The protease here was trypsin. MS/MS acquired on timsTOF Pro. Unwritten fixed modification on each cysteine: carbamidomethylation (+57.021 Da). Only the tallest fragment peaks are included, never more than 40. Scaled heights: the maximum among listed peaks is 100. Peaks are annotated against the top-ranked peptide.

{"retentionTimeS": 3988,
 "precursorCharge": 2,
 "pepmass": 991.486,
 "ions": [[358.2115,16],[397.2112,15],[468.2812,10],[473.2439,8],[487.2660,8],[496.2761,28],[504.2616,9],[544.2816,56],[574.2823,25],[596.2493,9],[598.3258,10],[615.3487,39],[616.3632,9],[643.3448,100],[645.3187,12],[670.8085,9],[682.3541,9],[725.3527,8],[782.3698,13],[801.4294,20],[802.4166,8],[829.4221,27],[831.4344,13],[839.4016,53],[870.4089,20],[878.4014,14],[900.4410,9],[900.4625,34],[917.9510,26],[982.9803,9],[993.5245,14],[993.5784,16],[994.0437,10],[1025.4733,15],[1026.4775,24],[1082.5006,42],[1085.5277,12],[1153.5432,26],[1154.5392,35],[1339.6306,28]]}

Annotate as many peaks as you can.
b6+ at 643.3448, b5+ at 544.2816, y8+ at 839.4016, y10+ at 1082.5006, a6+ at 615.3487, y11+ 13C at 1154.5392, b8+ at 900.4625, y12+ at 1339.6306, int. PVEAV at 496.2761, b7+ at 829.4221, y11+ at 1153.5432, y17++ at 917.9510, y5+ at 574.2823, a7+ at 801.4294, y3+ at 358.2115, int. PVEA at 397.2112, y9+ at 1025.4733, y7+ at 782.3698, y6+ at 645.3187, precursor-NH3++ at 982.9803, int. PVEAVW at 682.3541, b4+ at 473.2439

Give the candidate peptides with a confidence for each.
FPVEAVWAGWGHASENPK
Confidence: 99%
Could also be: n/a

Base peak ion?
Ion b6+ is the peak at m/z 643.3448: the first 6 residues (FPVEAV), charge 1+.

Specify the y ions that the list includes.
y3, y5, y6, y7, y8, y9, y10, y11, y12 and y17.